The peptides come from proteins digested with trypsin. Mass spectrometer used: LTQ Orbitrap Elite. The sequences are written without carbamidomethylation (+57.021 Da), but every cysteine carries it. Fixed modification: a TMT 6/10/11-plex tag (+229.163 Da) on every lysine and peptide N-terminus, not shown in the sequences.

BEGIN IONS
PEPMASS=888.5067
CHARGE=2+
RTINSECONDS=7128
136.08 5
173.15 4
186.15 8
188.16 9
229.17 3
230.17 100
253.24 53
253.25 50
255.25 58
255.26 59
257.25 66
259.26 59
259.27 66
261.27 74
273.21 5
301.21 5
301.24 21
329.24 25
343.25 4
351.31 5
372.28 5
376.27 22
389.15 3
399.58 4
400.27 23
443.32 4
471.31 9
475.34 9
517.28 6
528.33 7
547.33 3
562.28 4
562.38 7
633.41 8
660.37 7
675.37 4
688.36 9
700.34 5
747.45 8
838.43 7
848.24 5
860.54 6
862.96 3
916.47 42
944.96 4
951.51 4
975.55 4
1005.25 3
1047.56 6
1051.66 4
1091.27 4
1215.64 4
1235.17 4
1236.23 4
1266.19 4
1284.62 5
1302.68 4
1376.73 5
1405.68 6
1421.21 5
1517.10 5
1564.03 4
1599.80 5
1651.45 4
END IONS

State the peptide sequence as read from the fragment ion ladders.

Taking the precursor at m/z 888.5067 with its charge of 2+, we get a neutral mass of 1774.999 Da.

y-ion series, C-terminus onward, starting at 19.018 (water plus a proton):
y1 376.27: +357.25 = K(+229.16)
y2 475.34: +99.07 = V
y3 562.38: +87.04 = S
y4 633.41: +71.03 = A
y5 747.45: +114.04 = N
y6 860.54: +113.09 = L/I
y(n) 1376.73: +516.19 = an unread stretch
Mass difference, last y ion to MH+: 399.28 = tentatively A + V, or G + L/I, after taking off the terminal +229.16, order unknown

Starting from a proton (1.007), the b series reads from the N-terminus:
b1 329.24: +328.23 = V with the terminal +229.16
b2 400.27: +71.03 = A
b3 471.31: +71.04 = A
b4 528.33: +57.02 = G
b5 688.36: +160.03 = C(+57.02)
b7 916.47: +228.11 = tentatively D + L/I, or E + V, or M + P, order unknown

These steps get as far as VAAGC<gap 228.11>LNASVK, leaving the gaps open. Any L could be I.

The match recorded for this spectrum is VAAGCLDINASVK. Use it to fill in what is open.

LD weighs 228.111, for the gap of 228.11.
Calculated mass 1775.002 Da; observed 1774.999 Da.

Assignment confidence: almost certain
Peak labels: [(230.17, "intact tag"), (916.47, "b7"), (329.24, "b1"), (400.27, "b2"), (376.27, "y1"), (301.24, "a1"), (475.34, "y2"), (688.36, "b5"), (471.31, "b3"), (633.41, "y4"), (747.45, "y5"), (562.38, "y3"), (660.37, "a5"), (528.33, "b4"), (860.54, "y6"), (1376.73, "y11"), (372.28, "a2"), (443.32, "a3"), (389.15, "int CLD")]